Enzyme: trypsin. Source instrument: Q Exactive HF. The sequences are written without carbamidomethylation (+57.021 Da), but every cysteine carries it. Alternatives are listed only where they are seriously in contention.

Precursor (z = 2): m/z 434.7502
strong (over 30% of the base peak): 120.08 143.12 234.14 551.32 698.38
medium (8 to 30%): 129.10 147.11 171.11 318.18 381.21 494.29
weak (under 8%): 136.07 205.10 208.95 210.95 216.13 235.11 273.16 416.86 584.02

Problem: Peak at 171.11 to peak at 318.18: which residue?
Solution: The interval measures 147.07 and matches phenylalanine (F), residue mass 147.07.

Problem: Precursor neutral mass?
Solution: Mass (neutral) 867.486 Da, computed as (m/z − 1.00728) × 2.

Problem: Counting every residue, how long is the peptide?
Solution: 8 amino acid residues.

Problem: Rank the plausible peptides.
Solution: GLFGLFSK (confidence 0.99)

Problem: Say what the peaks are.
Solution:
- 143.12: a2
- 120.08: immonium F
- 551.32: y5
- 698.38: y6
- 234.14: y2
- 381.21: y3
- 318.18: b3
- 171.11: b2
- 129.10: y1-H2O
- 147.11: y1
- 494.29: y4
- 205.10: internal FG
- 216.13: y2-H2O
- 235.11: internal FS

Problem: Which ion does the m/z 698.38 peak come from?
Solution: The peak at m/z 698.38 is assigned to y6, which represents the last 6 residues (FGLFSK), charge 1+.

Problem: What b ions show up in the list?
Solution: b2 and b3.